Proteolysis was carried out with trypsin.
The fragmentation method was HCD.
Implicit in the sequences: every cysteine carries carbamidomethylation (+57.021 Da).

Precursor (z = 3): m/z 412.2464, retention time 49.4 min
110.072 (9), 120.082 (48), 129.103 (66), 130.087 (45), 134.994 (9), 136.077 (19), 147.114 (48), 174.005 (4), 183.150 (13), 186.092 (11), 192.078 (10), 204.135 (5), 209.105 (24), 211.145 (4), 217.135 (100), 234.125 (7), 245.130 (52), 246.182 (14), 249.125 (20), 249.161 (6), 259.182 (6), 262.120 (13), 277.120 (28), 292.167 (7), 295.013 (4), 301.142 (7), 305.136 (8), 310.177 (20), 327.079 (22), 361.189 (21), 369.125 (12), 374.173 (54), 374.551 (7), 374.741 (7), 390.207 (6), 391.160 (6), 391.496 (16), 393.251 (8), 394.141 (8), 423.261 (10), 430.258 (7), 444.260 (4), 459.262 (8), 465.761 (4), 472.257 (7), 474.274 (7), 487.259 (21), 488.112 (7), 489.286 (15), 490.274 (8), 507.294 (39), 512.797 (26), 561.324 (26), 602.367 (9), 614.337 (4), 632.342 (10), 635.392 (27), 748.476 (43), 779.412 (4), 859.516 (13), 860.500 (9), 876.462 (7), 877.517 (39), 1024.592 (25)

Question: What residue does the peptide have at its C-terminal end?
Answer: Lysine, K.

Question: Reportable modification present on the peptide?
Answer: No reportable modification.

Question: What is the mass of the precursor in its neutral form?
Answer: With 1.00728 as the proton mass, (m/z − 1.00728) × 3 = 1233.717 Da.

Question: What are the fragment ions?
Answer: 120.082: F immonium | 129.103: y1-H2O | 130.087: y1-NH3 | 147.114: y1 | 183.150: a2 | 211.145: b2 | 217.135: internal PF-CO | 234.125: internal NF-CO | 245.130: internal PF | 246.182: y2 | 249.125: internal FE-CO | 262.120: internal NF | 277.120: internal FE | 361.189: internal NFV | 374.173: internal PFE | 374.551: y9+++ | 374.741: y6++ | 390.207: internal FEI | 393.251: y3 | 430.258: y7-H2O++ | 459.262: a4 | 487.259: b4 | 489.286: y4-H2O | 490.274: y4-NH3 | 507.294: y4 | 512.797: y8++ | 561.324: y9++ | 635.392: y5 | 748.476: y6 | 859.516: y7-H2O | 860.500: y7-NH3 | 877.517: y7 | 1024.592: y8

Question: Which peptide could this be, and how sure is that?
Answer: LPFEIKNFVK
Estimated confidence: very strong, 99%